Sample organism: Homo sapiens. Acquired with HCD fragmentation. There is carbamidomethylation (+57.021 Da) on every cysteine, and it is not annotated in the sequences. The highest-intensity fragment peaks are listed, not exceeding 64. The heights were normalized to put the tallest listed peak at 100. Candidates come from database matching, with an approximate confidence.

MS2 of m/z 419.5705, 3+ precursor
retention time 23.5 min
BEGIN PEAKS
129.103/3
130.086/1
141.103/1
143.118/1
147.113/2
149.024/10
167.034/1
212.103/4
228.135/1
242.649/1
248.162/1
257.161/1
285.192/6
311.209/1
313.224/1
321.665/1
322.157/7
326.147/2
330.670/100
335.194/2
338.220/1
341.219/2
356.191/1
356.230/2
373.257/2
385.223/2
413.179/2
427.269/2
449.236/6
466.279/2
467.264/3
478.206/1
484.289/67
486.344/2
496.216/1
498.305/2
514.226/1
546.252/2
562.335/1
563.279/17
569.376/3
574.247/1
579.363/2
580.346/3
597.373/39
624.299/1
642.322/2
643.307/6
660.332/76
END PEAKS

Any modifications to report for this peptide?
No modification to report.

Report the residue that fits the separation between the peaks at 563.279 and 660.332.
It works out to 97.053, which fits proline (P) (residue mass 97.053).

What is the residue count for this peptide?
12 residues.

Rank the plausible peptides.
KQVAGLPNNSTK
Probability correct: 0.99

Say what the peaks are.
ion	m/z
y1-H2O	129.103
y1-NH3	130.086
y1	147.113
int PN	212.103
int QV	228.135
b5 2+	242.649
y2	248.162
b2	257.161
y6-H2O 2+	321.665
y6-NH3 2+	322.157
int PNN	326.147
y6 2+	330.670
y3	335.194
b3-H2O	338.220
int VAGL	341.219
int QVAG	356.191
b3	356.230
int PNNS	413.179
b4	427.269
y4	449.236
b5-H2O	466.279
b5-NH3	467.264
b5	484.289
int PNNST	514.226
y5-NH3	546.252
y5	563.279
a6	569.376
b6-H2O	579.363
b6-NH3	580.346
b6	597.373
y6-H2O	642.322
y6-NH3	643.307
y6	660.332